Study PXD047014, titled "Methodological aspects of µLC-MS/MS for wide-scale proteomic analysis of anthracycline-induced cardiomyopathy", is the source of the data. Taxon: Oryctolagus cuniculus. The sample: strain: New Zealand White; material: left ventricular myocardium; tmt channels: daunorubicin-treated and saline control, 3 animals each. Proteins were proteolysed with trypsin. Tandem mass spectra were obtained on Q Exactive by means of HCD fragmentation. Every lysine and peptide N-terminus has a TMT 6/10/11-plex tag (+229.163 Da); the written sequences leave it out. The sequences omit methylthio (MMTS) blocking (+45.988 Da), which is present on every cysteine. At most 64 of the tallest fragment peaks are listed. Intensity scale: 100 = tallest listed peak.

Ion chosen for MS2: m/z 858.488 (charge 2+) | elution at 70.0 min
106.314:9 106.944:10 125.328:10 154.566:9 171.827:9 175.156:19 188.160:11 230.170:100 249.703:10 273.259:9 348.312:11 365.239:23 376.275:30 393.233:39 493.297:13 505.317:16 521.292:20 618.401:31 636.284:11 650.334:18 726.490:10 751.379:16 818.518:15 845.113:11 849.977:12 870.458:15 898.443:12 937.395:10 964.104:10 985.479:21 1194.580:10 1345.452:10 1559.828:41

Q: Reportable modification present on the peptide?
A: None to report.

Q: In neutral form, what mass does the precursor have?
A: 1714.961 Da, found by subtracting 1.00728 from the m/z and multiplying the difference by 2.

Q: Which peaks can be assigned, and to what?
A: 376.28 -> y1; 505.32 -> y2; 618.40 -> y3; 818.52 -> y5; 393.23 -> b1; 521.29 -> b2; 650.33 -> b3; 751.38 -> b4; 898.44 -> b5; 985.48 -> b6; 365.24 -> a1; 493.30 -> a2; 870.46 -> a5; 849.98 -> precursor-NH3^2+; 230.17 -> whole tag

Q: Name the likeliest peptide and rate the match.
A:
1) YQETFSIIEK (confidence 0.99)

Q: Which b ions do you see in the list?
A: b1, b2, b3, b4, b5 and b6.

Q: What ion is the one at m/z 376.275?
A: Peak m/z 376.275 -> y1: the last residue (K), charge 1+.

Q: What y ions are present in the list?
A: y1, y2, y3 and y5.